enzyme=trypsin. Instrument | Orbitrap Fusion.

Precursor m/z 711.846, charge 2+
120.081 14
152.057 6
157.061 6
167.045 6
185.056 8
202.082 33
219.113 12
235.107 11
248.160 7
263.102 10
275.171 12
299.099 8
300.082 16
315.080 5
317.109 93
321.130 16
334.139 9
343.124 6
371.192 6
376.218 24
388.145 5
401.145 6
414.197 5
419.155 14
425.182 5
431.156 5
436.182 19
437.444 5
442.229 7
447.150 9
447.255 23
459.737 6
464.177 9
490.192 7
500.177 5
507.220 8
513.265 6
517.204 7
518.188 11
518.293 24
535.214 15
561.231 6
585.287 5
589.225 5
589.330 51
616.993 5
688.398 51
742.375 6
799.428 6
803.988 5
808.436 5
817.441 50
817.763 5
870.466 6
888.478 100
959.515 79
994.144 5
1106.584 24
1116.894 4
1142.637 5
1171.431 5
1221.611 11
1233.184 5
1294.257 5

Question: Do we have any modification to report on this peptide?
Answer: None.

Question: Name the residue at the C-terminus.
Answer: Lysine, symbol K.

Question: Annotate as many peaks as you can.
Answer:
120.081,imm. F
185.056,b2-NH3+
202.082,b2+
219.113,int. FA
235.107,int. DF-CO
263.102,int. DF
275.171,y3+
299.099,b3-H2O+
300.082,b3-NH3+
317.109,b3+
334.139,int. DFA
371.192,int. AAEV
376.218,y4+
436.182,a4+
447.150,b4-NH3+
447.255,y5+
464.177,b4+
507.220,a5+
517.204,b5-H2O+
518.188,b5-NH3+
518.293,y6+
535.214,b5+
589.225,b6-NH3+
589.330,y7+
688.398,y8+
799.428,y9-H2O+
817.441,y9+
870.466,y10-H2O+
888.478,y10+
959.515,y11+
1106.584,y12+
1221.611,y13+

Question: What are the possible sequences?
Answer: SNDFAAEVAAATGAK - 99%

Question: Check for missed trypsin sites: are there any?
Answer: Zero.